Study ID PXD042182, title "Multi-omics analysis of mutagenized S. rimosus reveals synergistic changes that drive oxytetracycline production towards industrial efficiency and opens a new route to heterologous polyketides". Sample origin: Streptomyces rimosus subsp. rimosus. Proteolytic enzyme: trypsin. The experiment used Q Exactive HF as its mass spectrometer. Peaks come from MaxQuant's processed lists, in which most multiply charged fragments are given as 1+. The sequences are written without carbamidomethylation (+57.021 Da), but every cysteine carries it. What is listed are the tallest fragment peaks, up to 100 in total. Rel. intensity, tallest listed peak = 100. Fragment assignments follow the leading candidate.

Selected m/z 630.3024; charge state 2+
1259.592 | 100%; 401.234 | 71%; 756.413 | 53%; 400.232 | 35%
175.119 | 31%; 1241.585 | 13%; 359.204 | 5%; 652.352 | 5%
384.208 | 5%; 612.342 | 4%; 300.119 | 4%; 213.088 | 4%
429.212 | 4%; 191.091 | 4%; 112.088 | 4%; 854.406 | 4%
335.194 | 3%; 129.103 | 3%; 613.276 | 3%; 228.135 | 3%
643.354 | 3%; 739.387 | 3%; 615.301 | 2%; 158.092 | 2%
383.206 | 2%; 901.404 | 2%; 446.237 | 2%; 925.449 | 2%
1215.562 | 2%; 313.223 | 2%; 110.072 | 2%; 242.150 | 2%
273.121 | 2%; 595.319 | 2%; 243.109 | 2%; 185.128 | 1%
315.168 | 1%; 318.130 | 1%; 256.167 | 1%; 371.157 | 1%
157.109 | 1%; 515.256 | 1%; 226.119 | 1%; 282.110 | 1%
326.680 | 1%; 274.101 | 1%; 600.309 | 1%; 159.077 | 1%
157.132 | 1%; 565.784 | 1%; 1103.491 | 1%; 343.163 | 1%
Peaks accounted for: 175.119 = y1 | 359.204 = y3 | 335.194 = y6²⁺ | 756.413 = y7 | 515.256 = y10²⁺ | 565.784 = y11²⁺ | 318.130 = b3 | 901.404 = b9 | 157.109 = y1-H2O | 158.092 = y1-NH3 | 652.352 = y6-NH3 | 326.680 = y6-NH3²⁺ | 739.387 = y7-NH3 | 854.406 = y8-NH3 | 925.449 = y9-NH3 | 213.088 = b2-H2O | 300.119 = b3-H2O | 371.157 = b4-H2O | 112.088 = imm. R-NH3
Suggested sequence: [Acetyl]-STSADSPGRPSR
How sure: confident
Modified residues: acetylation on the N-terminus
Calculated mass: 1258.5902 Da
Share of listed intensity explained: 32%
Backbone bonds with an ion: 7 of 11
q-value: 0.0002
From protein: DUF881 domain-containing protein (SRIMR7_19810, A0ABY3Z4F2)
Location: 2-13
Taxon: Streptomyces rimosus
Order taken from the database: A4-D5, P7-R9, P10-S11